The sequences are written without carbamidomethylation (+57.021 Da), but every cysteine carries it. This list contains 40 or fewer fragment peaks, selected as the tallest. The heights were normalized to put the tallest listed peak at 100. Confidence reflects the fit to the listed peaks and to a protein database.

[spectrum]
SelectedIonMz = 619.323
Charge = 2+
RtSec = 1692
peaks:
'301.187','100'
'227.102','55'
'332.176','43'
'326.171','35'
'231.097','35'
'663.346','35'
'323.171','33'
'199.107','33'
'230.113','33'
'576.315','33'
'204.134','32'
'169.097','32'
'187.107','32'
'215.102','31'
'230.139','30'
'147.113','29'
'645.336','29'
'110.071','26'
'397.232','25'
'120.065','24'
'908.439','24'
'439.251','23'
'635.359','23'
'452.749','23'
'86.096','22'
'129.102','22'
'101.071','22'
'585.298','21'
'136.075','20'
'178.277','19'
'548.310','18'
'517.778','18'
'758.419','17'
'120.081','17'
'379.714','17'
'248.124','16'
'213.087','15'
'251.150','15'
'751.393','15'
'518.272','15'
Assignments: 120.065 -> y1 +T; 248.124 -> y2 +Q; 585.298 -> y5 +HSL; 215.102 -> b2 +VD; 230.113 -> y2-18; 231.097 -> y2-17; 187.107 -> a2; 326.171 -> PEV internal; 576.315 -> PEVLH internal; 663.346 -> PEVLHS internal; 86.096 -> imm(L/I); 101.071 -> imm(Q); 110.071 -> imm(H)
Possible identities:
  VDPEVLHSLQT (moderate, 70%)
  something else (very low, 30%)
Neutral mass: 1236.631 Da

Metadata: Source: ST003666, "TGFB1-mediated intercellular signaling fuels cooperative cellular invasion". Sample source (organism): Homo sapiens. Peptides were produced with trypsin as the protease. Tandem mass spectra were obtained on Thermo Orbitrap Fusion Lumos Tribrid by means of HCD fragmentation.